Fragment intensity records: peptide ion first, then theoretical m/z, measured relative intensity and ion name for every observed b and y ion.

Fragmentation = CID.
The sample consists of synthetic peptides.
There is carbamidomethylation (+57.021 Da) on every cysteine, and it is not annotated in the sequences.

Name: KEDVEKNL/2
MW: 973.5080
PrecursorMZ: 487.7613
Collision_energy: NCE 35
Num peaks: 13
246.145 29 y2
258.145 7 b2
365.193 3 b6++
373.172 20 b3
374.240 25 y3
422.214 58 b7++
472.240 22 b4
503.282 6 y4
601.283 38 b5
602.351 22 y5
717.378 30 y6
729.378 100 b6
846.420 45 y7

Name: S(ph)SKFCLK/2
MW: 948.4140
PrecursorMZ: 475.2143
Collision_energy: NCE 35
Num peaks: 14
147.113 6 y1
255.038 3 b2
260.197 4 y2
345.619 18 b5++
348.199 10 y5++
383.133 3 b3
391.715 85 y6++
402.162 3 b6++
420.228 9 y3
530.201 4 b4
567.296 100 y4
690.232 1 b5
695.391 4 y5
803.316 5 b6

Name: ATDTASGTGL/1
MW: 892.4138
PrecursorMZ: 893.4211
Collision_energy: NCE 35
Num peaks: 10
389.167 3 b4
434.225 31 y5
460.204 19 b5
505.262 15 y6
547.236 31 b6
604.257 26 b7
606.309 10 y7
705.305 100 b8
721.336 10 y8
762.326 39 b9

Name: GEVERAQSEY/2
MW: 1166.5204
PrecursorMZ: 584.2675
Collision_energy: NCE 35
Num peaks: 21
182.081 16 y1
187.071 4 b2
286.140 5 b3
311.124 5 y2
377.180 1 y6++
385.693 4 b7++
398.156 36 y3
415.182 4 b4
429.209 6 b8++
491.235 25 y8++
493.731 80 b9++
526.214 12 y4
571.283 15 b5
597.251 9 y5
642.321 19 b6
753.353 12 y6
770.379 100 b7
857.411 27 b8
882.395 14 y7
981.464 7 y8
986.454 47 b9

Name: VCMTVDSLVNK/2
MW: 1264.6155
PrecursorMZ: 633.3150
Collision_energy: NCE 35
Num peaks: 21
260.106 31 b2
261.156 12 y2
360.224 7 y3
391.147 9 b3
438.245 2 y8++
473.308 5 y4
492.194 9 b4
503.766 2 y9++
560.340 13 y5
583.781 32 y10++
591.263 14 b5
675.367 41 y6
706.290 7 b6
774.436 23 y7
793.322 2 b7
875.483 48 y8
906.406 5 b8
1005.474 8 b9
1006.524 100 y9
1119.517 4 b10
1166.554 2 y10

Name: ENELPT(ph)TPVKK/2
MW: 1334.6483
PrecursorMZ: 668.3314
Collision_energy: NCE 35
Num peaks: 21
244.093 4 b2
275.208 3 y2
373.135 14 b3
374.276 3 y3
377.199 3 y6++
425.725 7 y7++
471.329 36 y4
482.267 7 y8++
486.219 10 b4
546.789 4 y9++
572.377 14 y5
583.272 5 b5
595.279 1 b10++
603.810 12 y10++
753.391 13 y6
764.286 2 b6
850.443 100 y7
865.334 7 b7
963.527 8 y8
1092.570 2 y9
1189.550 4 b10

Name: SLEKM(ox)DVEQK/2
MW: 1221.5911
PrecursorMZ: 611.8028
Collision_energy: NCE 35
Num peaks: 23
201.123 10 b2
275.171 33 y2
303.152 3 b5++
330.166 10 b3
383.176 3 y6++
404.214 19 y3
410.199 2 b7++
447.223 29 y7++
458.261 10 b4
474.721 7 b8++
503.282 100 y4
511.745 67 y8++
538.750 14 b9++
568.287 19 y9++
605.296 9 b5
618.309 9 y5
720.323 69 b6
765.345 40 y6
819.392 34 b7
893.440 36 y7
948.434 66 b8
1022.482 33 y8
1076.493 26 b9

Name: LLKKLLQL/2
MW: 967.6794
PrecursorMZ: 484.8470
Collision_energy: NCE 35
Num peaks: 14
227.175 31 b2
242.186 25 b4++
260.160 9 y2
355.270 9 b3
371.763 41 y6++
373.245 5 y3
419.300 58 b7++
428.305 71 y7++
596.449 15 b5
614.424 28 y5
709.533 27 b6
742.519 100 y6
837.592 22 b7
855.603 10 y7

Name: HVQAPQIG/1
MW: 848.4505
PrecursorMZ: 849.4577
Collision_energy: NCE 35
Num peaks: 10
237.135 1 b2
365.193 11 b3
414.235 36 y4
436.230 96 b4
485.272 19 y5
533.283 3 b5
613.330 15 y6
661.342 19 b6
712.399 5 y7
774.426 100 b7

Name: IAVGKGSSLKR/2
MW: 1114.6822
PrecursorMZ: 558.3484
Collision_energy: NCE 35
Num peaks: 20
175.119 14 y1
185.128 7 b2
303.214 4 y2
341.218 7 b4
388.243 7 y7++
416.298 25 y3
466.288 100 y9++
469.313 11 b5
471.293 7 b10++
501.806 36 y10++
503.330 7 y4
526.335 36 b6
590.362 11 y5
647.383 79 y6
700.399 4 b8
775.478 14 y7
813.483 7 b9
832.500 36 y8
931.568 7 y9
941.578 21 b10

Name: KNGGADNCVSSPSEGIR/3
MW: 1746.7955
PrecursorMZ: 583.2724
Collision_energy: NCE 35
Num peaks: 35
175.119 3 y1
288.203 1 y2
329.680 29 y6++
345.224 4 y3
373.196 11 y7++
409.167 14 b8++
416.712 13 y8++
428.225 3 b5
458.701 42 b9++
466.246 4 y9++
474.267 5 y4
502.217 19 b10++
543.252 6 b6
546.261 26 y10++
561.299 17 y5
594.259 1 b12++
603.283 2 y11++
657.295 3 b7
658.352 55 y6
660.796 6 y12++
696.315 6 y13++
702.296 7 b14++
724.825 1 y14++
730.807 5 b15++
745.384 25 y7
753.336 3 y15++
787.349 17 b16++
810.358 24 y16++
817.326 10 b8
832.416 100 y8
916.394 13 b9
931.484 7 y9
1003.426 3 b10
1090.458 3 b11
1091.515 2 y10

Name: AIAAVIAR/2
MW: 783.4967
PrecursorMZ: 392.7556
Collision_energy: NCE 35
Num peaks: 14
175.119 8 y1
185.128 33 b2
246.156 8 y2
256.166 12 b3
300.695 5 y6++
327.203 18 b4
357.237 2 y7++
359.240 26 y3
426.271 22 b5
458.309 25 y4
529.346 19 y5
539.355 8 b6
600.383 100 y6
610.392 4 b7

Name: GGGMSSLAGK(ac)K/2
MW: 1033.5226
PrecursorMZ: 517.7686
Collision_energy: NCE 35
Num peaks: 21
147.113 1 y1
172.072 7 b3
303.112 14 b4
317.218 7 y2
366.716 3 y7++
374.240 57 y3
390.144 17 b5
432.236 11 y8++
445.277 64 y4
460.747 17 y9++
477.176 7 b6
489.258 5 y10++
558.361 23 y5
590.260 14 b7
645.393 49 y6
661.297 17 b8
718.319 3 b9
732.425 100 y7
863.466 4 y8
888.424 27 b10
920.487 2 y9